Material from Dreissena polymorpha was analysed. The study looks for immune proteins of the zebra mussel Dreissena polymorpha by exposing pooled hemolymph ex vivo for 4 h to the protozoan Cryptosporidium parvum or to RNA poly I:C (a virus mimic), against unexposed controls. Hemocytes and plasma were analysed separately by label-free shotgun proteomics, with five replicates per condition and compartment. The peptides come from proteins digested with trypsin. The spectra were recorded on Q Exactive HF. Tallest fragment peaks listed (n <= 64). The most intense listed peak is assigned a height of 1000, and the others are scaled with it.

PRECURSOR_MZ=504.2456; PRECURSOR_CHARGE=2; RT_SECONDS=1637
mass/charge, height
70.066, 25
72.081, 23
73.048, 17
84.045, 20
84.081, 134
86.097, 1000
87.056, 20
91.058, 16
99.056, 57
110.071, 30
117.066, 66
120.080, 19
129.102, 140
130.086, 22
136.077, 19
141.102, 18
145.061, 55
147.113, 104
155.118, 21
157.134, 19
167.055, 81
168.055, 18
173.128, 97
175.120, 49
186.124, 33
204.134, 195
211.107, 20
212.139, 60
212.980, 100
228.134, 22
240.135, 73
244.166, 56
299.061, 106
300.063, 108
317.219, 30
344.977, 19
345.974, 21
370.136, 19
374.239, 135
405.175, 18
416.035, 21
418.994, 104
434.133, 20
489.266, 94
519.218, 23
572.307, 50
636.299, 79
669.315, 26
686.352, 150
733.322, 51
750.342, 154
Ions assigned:
147.113 → y(1) +K
204.134 → y(2) +G
317.219 → y(3) +L
374.239 → y(4) +G
489.266 → y(5) +D
636.299 → y(6) +M[Oxidation]
750.342 → y(7) +N
145.061 → b(2) +GS
519.218 → b(5) +INM[Oxidation]
129.102 → y(1)-H2O
130.086 → y(1)-NH3
186.124 → y(2)-H2O
572.307 → y(6)-CH4SO
733.322 → y(7)-NH3
240.135 → b(3)-H2O
117.066 → a(2)
228.134 → IN internal
434.133 → NM[Oxidation]DG internal
84.081 → Imm-K-NH3
86.097 → Imm-L/I
87.056 → Imm-N
Hits:
1. GSINM[Oxidation]DGLGK (prob. 0.99)
PTMs: oxidation on M5
Monoisotopic mass: 1006.4753 Da
Matched intensity: 65%
Bonds covered: 8 of 9
From protein: phosphoenolpyruvate carboxykinase (GTP) (DPMN_174514, A0A9D4E6I1)
Organism: Dreissena polymorpha
Measured neutral mass: 1006.477 Da
Order not fixed by the main ion series: G1-S2